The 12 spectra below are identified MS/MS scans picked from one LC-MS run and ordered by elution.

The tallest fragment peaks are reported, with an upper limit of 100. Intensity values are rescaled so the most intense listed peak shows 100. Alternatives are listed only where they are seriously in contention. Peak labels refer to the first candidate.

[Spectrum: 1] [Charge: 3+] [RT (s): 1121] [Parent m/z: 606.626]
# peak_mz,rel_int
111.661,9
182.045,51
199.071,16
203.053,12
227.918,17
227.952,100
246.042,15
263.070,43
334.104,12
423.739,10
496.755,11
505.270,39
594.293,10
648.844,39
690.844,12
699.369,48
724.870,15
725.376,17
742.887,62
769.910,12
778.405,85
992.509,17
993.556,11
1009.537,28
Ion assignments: 199.071 is b2-CH4SO; 263.070 is b2; 334.104 is b3; 496.755 is y8-NH3++; 505.270 is y8++; 648.844 is y11++; 699.369 is y12++; 742.887 is y13++; 778.405 is y14++; 992.509 is y8-NH3; 1009.537 is y8
Interpretation: DM(ox)ASTSTVPSHPYRPR (prob. 90%)
Formula: C76H120N24O26S
Calculated mass: 1816.8526 Da
Cleavages seen: 5 of 15

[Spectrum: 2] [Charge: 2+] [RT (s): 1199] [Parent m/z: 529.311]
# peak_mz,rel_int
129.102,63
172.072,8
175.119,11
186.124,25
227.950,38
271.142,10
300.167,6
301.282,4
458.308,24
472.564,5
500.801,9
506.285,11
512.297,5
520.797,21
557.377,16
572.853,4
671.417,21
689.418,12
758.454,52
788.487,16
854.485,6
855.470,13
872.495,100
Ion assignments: 175.119 is y1; 186.124 is b2; 271.142 is int. NVG; 300.167 is b3; 458.308 is y4; 500.801 is y9++; 520.797 is p-NH3++; 557.377 is y5; 671.417 is y6; 758.454 is y7; 854.485 is y8-H2O; 855.470 is y8-NH3; 872.495 is y8
Interpretation: GKNSNVGLIR (prob. 99%)
Formula: C44H80N16O14
Calculated mass: 1056.6040 Da
Cleavages seen: 7 of 9

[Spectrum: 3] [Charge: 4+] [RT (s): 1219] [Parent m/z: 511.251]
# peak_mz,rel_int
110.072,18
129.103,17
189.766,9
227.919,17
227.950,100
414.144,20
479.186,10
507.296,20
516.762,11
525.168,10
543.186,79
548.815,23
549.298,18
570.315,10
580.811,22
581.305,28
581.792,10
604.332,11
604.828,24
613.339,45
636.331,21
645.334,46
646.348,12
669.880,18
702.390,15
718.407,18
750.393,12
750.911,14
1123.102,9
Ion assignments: 110.072 is Imm-H; 129.103 is y1-H2O; 414.144 is b3; 479.186 is b4-CH4SO; 507.296 is y8++; 525.168 is b4-H2O; 543.186 is b4; 548.815 is y9-CH4SO++; 580.811 is y9++; 613.339 is y10-CH4SO++; 636.331 is y10-H2O++; 645.334 is y10++; 718.407 is y12-CH4SO++; 750.393 is y12++
Interpretation: HM(ox)EEPLEM(ox)ERSPQLRK (prob. 90%)
Formula: C84H140N26O29S2
Calculated mass: 2040.9721 Da
Cleavages seen: 5 of 15

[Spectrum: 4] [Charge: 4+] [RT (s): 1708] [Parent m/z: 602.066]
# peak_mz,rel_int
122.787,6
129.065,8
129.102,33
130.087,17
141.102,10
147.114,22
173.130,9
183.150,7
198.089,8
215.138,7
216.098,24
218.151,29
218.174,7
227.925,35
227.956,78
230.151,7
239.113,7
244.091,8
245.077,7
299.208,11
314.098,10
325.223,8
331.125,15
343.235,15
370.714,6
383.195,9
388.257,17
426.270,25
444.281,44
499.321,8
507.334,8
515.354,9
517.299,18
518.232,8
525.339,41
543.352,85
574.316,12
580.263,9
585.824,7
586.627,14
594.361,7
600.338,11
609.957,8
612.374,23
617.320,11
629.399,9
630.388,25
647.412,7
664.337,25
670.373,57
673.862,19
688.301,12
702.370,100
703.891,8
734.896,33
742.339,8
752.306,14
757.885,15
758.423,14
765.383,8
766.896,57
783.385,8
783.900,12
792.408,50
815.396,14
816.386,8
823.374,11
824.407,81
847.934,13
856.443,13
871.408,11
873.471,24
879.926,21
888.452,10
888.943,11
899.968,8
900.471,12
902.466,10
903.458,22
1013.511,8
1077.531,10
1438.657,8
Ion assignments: 129.102 is y1-H2O; 130.087 is y1-NH3; 147.114 is y1; 198.089 is int. SQ-H2O; 215.138 is int. TI; 216.098 is int. SQ; 218.151 is y2; 230.151 is b2; 245.077 is int. DE; 325.223 is b3-H2O; 331.125 is int. SQD; 343.235 is b3; 383.195 is y7++; 388.257 is y4; 426.270 is b4-H2O; 444.281 is b4; 515.354 is a5; 517.299 is y5; 525.339 is b5-H2O; 543.352 is b5; 600.338 is y6-CH4SO; 612.374 is b6-H2O; 617.320 is y11++; 630.388 is b6; 664.337 is y6; 670.373 is y13-CH4SO++; 673.862 is y12++; 702.370 is y13++; 734.896 is y14-CH4SO++; 757.885 is y14-H2O++; 765.383 is y7; 766.896 is y14++; 792.408 is y15-CH4SO++; 815.396 is y15-H2O++; 824.407 is y15++; 856.443 is b8-NH3; 873.471 is b8; 879.926 is y16-NH3++; 1077.531 is y10
Interpretation: KTITVSQDEGIRPNTTM(ox)EGLAK (prob. 99%)
Formula: C100H173N29O37S
Calculated mass: 2404.2268 Da
Cleavages seen: 17 of 21

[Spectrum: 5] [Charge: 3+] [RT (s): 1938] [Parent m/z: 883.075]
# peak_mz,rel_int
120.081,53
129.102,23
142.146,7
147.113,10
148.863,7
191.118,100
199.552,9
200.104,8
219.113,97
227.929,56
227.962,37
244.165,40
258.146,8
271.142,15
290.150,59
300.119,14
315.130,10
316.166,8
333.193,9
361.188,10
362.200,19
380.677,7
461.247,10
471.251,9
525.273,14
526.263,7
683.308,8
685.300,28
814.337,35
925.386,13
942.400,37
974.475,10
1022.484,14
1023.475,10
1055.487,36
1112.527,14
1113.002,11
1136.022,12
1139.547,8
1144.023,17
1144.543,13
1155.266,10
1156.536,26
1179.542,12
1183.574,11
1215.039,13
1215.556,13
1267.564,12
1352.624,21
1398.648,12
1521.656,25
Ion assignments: 120.081 is Imm-F; 129.102 is y1-H2O; 147.113 is y1; 191.118 is a2; 200.104 is int. AAG; 219.113 is b2; 258.146 is y2-NH3; 271.142 is int. AAGA; 290.150 is b3; 315.130 is int. AGAD; 333.193 is a4; 361.188 is b4; 362.200 is y3; 525.273 is y4; 685.300 is y5; 814.337 is y6; 925.386 is y7-NH3; 942.400 is y7; 1022.484 is y16++; 1055.487 is y8; 1144.023 is y19++; 1156.536 is y9; 1179.542 is y20++; 1267.564 is y10-NH3; 1398.648 is y11
Interpretation: AFAAGADIKEM(ox)QNQTLQEC(cam)YSQK (prob. 99%)
Formula: C111H175N31O40S2
Calculated mass: 2646.2054 Da
Cleavages seen: 13 of 22

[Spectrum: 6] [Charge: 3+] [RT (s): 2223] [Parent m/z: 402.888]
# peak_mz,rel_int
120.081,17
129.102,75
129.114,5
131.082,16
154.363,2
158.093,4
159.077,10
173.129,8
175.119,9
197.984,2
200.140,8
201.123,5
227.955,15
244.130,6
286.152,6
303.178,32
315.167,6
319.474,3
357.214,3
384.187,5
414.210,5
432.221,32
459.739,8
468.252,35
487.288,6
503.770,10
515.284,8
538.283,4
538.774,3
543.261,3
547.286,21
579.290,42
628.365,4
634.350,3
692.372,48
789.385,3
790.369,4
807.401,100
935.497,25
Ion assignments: 120.081 is Imm-F; 129.114 is Imm-R; 131.082 is int. SA-CO; 158.093 is y1-NH3; 159.077 is int. SA; 173.129 is a2; 175.119 is y1; 200.140 is int. AK; 201.123 is b2; 244.130 is int. KD; 286.152 is y2-NH3; 303.178 is y2; 315.167 is int. AKD; 357.214 is int. KDL; 414.210 is y3-H2O; 432.221 is y3; 459.739 is y7-NH3++; 468.252 is y7++; 487.288 is a5; 503.770 is y8++; 515.284 is b5; 538.283 is y9-H2O++; 538.774 is y9-NH3++; 547.286 is y9++; 579.290 is y4; 628.365 is b6; 692.372 is y5; 789.385 is y6-H2O; 790.369 is y6-NH3; 807.401 is y6; 935.497 is y7
Interpretation: ISAKDLFEQR (prob. 99%)
Formula: C53H87N15O17
Calculated mass: 1205.6404 Da
Cleavages seen: 9 of 9

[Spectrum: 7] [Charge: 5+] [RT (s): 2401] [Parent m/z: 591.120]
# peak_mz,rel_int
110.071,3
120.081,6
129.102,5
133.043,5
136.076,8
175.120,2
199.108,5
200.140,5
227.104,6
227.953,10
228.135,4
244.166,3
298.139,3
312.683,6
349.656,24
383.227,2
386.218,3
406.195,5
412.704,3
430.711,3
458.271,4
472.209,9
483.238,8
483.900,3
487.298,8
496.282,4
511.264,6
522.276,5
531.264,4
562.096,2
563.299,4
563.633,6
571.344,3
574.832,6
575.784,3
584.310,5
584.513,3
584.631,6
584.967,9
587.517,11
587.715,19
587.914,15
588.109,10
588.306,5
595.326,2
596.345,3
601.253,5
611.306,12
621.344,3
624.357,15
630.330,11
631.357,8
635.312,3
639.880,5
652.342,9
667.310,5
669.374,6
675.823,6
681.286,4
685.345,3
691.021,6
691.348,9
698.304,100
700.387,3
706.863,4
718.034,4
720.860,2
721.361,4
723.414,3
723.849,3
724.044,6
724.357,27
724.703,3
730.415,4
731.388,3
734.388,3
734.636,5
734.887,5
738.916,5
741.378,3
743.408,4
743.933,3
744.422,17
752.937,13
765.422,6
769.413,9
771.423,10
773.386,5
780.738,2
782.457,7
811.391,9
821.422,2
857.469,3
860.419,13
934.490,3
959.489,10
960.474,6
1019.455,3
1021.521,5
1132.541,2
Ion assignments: 110.071 is Imm-H; 120.081 is Imm-F; 129.102 is y1-H2O; 136.076 is Imm-Y; 200.140 is a2; 228.135 is b2; 244.166 is y2; 298.139 is int. PEA; 312.683 is y5++; 386.218 is y6++; 483.238 is y12+++; 487.298 is y4; 496.282 is b9-H2O++; 511.264 is y8++; 574.832 is b10-NH3++; 575.784 is y9++; 587.517 is p-H2O^5; 587.715 is p-NH3^5; 587.914 is p-NH3^5 isotope; 595.326 is b5-NH3; 611.306 is y10++; 624.357 is y5; 639.880 is b11++; 652.342 is b6-NH3; 667.310 is y11-NH3++; 669.374 is b6; 675.823 is y11++; 691.021 is y17+++; 724.044 is y18+++; 724.357 is y12++; 743.933 is b13-H2O++; 744.422 is b13-NH3++; 752.937 is b13++; 765.422 is b7-NH3; 771.423 is y6; 780.738 is y20+++; 782.457 is b7; 857.469 is b15-NH3++; 934.490 is y7; 1021.521 is y8; 1132.541 is y9-H2O
Interpretation: QVRVEGLVQRLPEPEAESYFHSRPK (prob. 90%)
Formula: C131H207N39O39
Calculated mass: 2950.5413 Da
Cleavages seen: 16 of 24

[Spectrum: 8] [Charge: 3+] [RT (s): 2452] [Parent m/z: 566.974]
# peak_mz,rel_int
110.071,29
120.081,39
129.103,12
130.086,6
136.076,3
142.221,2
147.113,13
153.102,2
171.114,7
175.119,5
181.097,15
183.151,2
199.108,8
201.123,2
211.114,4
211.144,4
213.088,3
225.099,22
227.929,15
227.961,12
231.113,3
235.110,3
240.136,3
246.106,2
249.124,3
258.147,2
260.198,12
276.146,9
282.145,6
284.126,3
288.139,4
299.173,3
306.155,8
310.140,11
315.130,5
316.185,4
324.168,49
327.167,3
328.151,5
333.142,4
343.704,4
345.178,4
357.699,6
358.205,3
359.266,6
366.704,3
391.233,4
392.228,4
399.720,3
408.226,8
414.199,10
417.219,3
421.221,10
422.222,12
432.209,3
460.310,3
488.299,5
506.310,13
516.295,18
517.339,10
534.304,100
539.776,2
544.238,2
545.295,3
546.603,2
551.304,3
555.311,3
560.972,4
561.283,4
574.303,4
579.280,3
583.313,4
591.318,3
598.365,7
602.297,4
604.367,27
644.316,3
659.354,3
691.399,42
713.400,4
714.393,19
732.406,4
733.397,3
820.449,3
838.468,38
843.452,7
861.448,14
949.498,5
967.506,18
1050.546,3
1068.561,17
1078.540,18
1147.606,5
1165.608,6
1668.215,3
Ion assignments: 110.071 is Imm-H; 120.081 is Imm-F; 129.103 is y1-H2O; 130.086 is y1-NH3; 147.113 is y1; 171.114 is int. PT-CO; 181.097 is int. PT-H2O; 183.151 is int. PL-CO; 199.108 is int. PT; 201.123 is int. TV; 211.114 is b4++; 211.144 is int. PL; 225.099 is b2; 235.110 is int. FS; 240.136 is int. GTV-H2O; 258.147 is int. GTV; 260.198 is y2; 306.155 is b3-H2O; 310.140 is int. PTE-H2O; 316.185 is b6++; 324.168 is b3; 328.151 is int. PTE; 333.142 is int. SSGT; 345.178 is int. SGTV; 357.699 is b7-H2O++; 359.266 is y3; 366.704 is b7++; 421.221 is b4; 422.222 is b8-H2O++; 460.310 is y4; 506.310 is a5; 516.295 is b5-H2O; 517.339 is y5; 534.304 is b5; 560.972 is p-H2O+++; 574.303 is y11-H2O++; 583.313 is y11++; 604.367 is y6; 691.399 is y7; 714.393 is b7-H2O; 732.406 is b7; 838.468 is y8; 861.448 is b8; 949.498 is y9-H2O; 967.506 is y9; 1050.546 is y10-H2O; 1068.561 is y10; 1147.606 is y11-H2O; 1165.608 is y11
Interpretation: HSVPLPTEFSSGTVIK (prob. 99%)
Formula: C77H123N19O24
Calculated mass: 1697.8988 Da
Cleavages seen: 14 of 15

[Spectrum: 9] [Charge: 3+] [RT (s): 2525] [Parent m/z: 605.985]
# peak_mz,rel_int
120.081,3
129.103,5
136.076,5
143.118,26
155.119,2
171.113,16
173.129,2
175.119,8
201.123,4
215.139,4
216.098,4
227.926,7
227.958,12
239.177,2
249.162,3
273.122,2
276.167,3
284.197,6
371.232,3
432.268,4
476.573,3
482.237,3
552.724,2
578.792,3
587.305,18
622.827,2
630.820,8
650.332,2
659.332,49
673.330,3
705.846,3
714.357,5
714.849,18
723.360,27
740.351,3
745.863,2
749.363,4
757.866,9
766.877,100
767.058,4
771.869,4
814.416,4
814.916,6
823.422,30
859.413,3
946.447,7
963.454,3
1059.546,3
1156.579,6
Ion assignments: 143.118 is a2; 171.113 is b2; 173.129 is int. LS-CO; 175.119 is y1; 201.123 is int. LS; 216.098 is int. SQ; 273.122 is int. SQG; 284.197 is b3; 371.232 is b4; 432.268 is y3; 482.237 is y7++; 578.792 is y9-NH3++; 587.305 is y9++; 630.820 is y10++; 650.332 is y11-H2O++; 659.332 is y11++; 673.330 is y5-NH3; 714.357 is y12-H2O++; 714.849 is y12-NH3++; 723.360 is y12++; 757.866 is y13-H2O++; 766.877 is y13++; 814.416 is y14-H2O++; 814.916 is y14-H2O++ isotope; 823.422 is y14++; 859.413 is y6-NH3; 946.447 is y7-NH3; 1156.579 is y9-NH3
Interpretation: GLLSQGSPLSWEETRR (prob. 99%)
Formula: C78H126N24O26
Calculated mass: 1814.9275 Da
Cleavages seen: 9 of 15

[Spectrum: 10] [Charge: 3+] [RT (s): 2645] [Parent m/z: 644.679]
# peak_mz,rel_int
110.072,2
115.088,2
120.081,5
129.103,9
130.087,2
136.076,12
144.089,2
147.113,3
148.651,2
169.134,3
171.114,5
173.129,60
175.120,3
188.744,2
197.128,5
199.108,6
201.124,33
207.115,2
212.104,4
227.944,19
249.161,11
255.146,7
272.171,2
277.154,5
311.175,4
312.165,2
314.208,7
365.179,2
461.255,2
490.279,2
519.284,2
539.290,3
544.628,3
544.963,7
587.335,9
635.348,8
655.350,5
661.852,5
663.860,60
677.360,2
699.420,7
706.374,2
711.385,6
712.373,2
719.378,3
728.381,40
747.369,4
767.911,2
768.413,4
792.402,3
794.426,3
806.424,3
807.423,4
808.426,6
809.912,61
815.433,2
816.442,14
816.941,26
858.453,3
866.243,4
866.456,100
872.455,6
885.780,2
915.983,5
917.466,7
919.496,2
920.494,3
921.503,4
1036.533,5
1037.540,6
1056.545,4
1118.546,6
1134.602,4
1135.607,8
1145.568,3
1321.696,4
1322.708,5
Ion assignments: 120.081 is Imm-F; 136.076 is Imm-Y; 169.134 is int. PV-CO; 171.114 is int. GL; 173.129 is a2; 175.120 is y1; 197.128 is int. PV; 201.124 is b2; 249.161 is int. LY-CO; 255.146 is y2-NH3; 272.171 is y2; 277.154 is int. LY; 314.208 is b3; 490.279 is y4; 587.335 is y5; 635.348 is y11++; 655.350 is y12-NH3++; 663.860 is y12++; 719.378 is y13-H2O++; 728.381 is y13++; 747.369 is y6; 809.912 is y14++; 866.456 is y15++; 915.983 is y16++; 917.466 is y8; 1056.545 is y9-NH3
Interpretation: TVLYEGPVRGLC(cam)PFAPR (prob. 99%)
Formula: C88H138N24O23S
Calculated mass: 1931.0087 Da
Cleavages seen: 12 of 16

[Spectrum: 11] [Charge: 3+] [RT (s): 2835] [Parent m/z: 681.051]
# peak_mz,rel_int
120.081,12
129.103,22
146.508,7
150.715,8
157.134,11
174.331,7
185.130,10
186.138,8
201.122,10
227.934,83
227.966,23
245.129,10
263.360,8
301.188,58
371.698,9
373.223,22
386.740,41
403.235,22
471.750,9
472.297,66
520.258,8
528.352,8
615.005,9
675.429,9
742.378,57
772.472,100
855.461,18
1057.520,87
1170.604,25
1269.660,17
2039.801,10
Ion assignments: 120.081 is Imm-F; 129.103 is y1-H2O; 201.122 is int. LS; 245.129 is int. PF; 301.188 is y3; 373.223 is int. PFK; 386.740 is y7++; 471.750 is b9++; 472.297 is int. VPFK; 520.258 is b10-H2O++; 528.352 is y5; 742.378 is b7; 772.472 is y7; 855.461 is b8; 1057.520 is b10; 1170.604 is b11
Interpretation: KAQDEGLLSDIVPFKVPGK (prob. 99%)
Formula: C93H153N23O28
Calculated mass: 2040.1255 Da
Cleavages seen: 8 of 18

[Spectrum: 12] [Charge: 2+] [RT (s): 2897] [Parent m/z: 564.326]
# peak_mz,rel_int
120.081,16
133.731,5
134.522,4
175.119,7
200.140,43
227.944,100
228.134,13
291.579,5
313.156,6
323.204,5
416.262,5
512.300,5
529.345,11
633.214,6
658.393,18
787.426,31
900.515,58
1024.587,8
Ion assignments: 175.119 is y1; 200.140 is a2; 228.134 is b2; 323.204 is b3-H2O; 416.262 is y3; 529.345 is y4; 658.393 is y5; 787.426 is y6; 900.515 is y7
Interpretation: NILEELIQR (prob. 99%)
Formula: C49H86N14O16
Calculated mass: 1126.6346 Da
Cleavages seen: 6 of 8

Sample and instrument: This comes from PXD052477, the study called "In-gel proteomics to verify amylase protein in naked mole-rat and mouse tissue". The study's record names Mus musculus and Heterocephalus glaber. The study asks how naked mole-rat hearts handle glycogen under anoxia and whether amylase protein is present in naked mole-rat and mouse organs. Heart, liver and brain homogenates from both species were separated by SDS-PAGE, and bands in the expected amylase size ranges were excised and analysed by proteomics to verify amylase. Sample conditions: extract: in-gel tryptic digest. Protease: trypsin. Measured on Orbitrap Exploris 480 (HCD).